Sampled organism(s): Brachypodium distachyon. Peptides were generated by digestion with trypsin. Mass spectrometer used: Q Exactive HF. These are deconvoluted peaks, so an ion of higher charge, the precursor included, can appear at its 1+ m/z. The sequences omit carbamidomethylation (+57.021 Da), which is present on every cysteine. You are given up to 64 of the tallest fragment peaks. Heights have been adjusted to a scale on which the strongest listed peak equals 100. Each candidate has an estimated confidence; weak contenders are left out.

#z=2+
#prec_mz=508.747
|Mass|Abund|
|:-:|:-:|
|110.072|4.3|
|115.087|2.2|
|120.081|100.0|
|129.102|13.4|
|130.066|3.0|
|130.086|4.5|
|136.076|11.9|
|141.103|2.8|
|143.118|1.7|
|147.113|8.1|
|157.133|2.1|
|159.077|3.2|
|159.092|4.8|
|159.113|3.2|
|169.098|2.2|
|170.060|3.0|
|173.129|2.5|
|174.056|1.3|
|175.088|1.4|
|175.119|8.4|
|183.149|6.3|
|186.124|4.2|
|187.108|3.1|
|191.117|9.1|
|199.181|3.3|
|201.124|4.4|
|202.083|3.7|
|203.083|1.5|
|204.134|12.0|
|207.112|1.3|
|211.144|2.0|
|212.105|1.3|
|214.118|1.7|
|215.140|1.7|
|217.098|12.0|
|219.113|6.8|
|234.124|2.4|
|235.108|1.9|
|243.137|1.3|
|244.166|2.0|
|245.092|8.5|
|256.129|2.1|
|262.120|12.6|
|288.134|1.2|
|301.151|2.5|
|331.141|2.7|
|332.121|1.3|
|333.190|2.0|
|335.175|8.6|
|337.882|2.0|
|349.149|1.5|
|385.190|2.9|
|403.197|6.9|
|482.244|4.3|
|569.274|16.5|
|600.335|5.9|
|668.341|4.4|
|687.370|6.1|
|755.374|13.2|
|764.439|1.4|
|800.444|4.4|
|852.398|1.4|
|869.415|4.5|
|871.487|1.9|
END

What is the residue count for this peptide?
9 residues in total.

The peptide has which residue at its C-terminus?
The residue is lysine (K).

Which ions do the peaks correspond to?
147.113 y(1) +K | 204.134 y(2) +G | 335.175 y(3) +M | 482.244 y(4) +F | 569.274 y(5) +S | 668.341 y(6) +V | 755.374 y(7) +S | 869.415 y(8) +N | 262.120 b(2) +FN | 349.149 b(3) +S | 129.102 y(1)-H2O | 130.086 y(1)-NH3 | 186.124 y(2)-H2O | 187.108 y(2)-NH3 | 852.398 y(8)-NH3 | 245.092 b(2)-NH3 | 331.141 b(3)-H2O | 332.121 b(3)-NH3 | 234.124 a(2) | 202.083 int. NS | 207.112 int. SF-CO | 217.098 int. SF-H2O | 235.108 int. SF | 301.151 int. NSV | 120.081 Imm-F

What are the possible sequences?
FNSVSFMGK (confidence 99%)

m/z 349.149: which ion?
m/z 349.149 is identified as b(3), representing the first 3 residues (FNS), charge 1+.